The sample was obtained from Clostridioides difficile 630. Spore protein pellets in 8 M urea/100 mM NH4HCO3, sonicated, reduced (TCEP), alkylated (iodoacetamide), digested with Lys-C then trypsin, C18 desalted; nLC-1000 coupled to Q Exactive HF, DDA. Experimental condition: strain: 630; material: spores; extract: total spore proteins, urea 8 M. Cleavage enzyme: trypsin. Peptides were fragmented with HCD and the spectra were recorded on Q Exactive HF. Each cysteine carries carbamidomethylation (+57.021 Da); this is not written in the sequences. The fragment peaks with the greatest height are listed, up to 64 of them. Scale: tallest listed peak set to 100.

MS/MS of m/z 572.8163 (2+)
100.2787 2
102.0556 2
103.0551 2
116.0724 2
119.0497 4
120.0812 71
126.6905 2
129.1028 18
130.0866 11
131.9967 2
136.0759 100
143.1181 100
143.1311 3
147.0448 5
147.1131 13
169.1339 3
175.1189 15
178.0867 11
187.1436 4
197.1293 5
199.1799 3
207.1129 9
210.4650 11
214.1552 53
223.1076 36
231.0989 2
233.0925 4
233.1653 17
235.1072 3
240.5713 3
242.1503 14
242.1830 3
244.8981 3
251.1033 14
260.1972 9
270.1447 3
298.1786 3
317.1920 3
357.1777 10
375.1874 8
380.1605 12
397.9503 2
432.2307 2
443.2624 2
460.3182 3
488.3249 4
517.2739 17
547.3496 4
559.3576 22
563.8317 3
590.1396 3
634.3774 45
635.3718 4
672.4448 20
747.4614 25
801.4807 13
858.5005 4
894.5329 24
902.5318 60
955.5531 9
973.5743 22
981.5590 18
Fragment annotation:
120.08,immonium F
129.10,y1-H2O
130.09,y1-NH3
136.08,immonium Y
147.11,y1
207.11,SF-CO internal
223.11,a2
233.09,b2-H2O
235.11,SF internal
251.10,b2
260.20,y2
375.19,ISSS internal
380.16,b3-H2O
460.32,y4
547.35,y5
634.38,y6
747.46,y7
894.53,y8
981.56,y9
Rank 1: YSFISSSLIK (confidence 99%)
Modified residues: none; Formula: C54H85N11O16; Mass error: +0.4 ppm; Explained intensity: 47%; Cleavages seen: 8 of 9; Protein: Phosphopantetheine adenylyltransferase (coaD, Q182P5); Species: Clostridioides difficile; Order taken from the database: S7-L8